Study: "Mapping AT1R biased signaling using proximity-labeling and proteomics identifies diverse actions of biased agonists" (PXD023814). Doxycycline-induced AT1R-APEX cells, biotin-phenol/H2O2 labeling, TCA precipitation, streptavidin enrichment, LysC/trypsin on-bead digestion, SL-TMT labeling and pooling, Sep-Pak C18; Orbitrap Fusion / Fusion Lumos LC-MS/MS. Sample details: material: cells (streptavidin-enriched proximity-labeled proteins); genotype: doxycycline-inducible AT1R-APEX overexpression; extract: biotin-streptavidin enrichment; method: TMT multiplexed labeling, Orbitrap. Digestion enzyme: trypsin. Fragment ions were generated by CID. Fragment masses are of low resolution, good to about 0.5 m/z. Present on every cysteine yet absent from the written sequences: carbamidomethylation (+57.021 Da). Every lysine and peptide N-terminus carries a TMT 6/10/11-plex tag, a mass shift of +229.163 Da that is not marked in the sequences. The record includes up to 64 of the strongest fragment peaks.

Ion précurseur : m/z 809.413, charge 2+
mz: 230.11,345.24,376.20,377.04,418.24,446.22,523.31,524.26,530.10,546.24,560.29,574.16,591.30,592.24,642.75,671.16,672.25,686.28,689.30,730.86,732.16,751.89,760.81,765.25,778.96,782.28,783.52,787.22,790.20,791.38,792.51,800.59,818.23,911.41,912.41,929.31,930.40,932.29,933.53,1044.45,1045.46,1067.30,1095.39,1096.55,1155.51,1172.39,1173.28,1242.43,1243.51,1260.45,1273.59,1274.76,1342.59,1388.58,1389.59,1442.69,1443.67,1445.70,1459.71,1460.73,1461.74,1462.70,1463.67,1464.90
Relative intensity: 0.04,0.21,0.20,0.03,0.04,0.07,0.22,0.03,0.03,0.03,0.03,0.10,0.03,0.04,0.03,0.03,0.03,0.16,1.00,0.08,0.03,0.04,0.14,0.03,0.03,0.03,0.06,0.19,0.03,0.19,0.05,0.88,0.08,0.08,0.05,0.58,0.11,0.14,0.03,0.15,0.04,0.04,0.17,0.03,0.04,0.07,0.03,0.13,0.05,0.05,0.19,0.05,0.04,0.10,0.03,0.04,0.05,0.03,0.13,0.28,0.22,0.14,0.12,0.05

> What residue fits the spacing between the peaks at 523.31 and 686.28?
Gap of 162.97 observed, consistent with residue mass 163.06 for tyrosine (Y).

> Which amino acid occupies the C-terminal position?
Lysine (K).

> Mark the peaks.
y1 (376.20); y2 (523.31); y3 (686.28); y5 (929.31); y6 (1044.45); y7 (1172.39); y8 (1273.59); b1 (345.24); b2 (446.22); b3 (574.16); b4 (689.30); b5 (818.23); b6 (932.29); b7 (1095.39); b8 (1242.43); y5-H2O (911.41); y7-NH3 (1155.51); b4-H2O (671.16); a2 (418.24); a3 (546.24); precursor-H2O^2+ (800.59); y1 13C (377.04); y2 13C (524.26); y5 13C (930.40); y6 13C (1045.46); b7 13C (1096.55); y7 13C (1173.28); b8 13C (1243.51); y8 13C (1274.76)

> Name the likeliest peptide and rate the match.
  DTQDENYFK (0.99)

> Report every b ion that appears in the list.
b1, b2, b3, b4, b5, b6, b7 and b8.

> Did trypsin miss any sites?
Missed sites: 0.

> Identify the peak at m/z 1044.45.
The identity of the m/z 1044.45 peak is y6: the last 6 residues (DENYFK), charge 1+.

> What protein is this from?
Tyrosine-protein phosphatase non-receptor type 13 (PTPN13, Q12923), residues 248 to 256.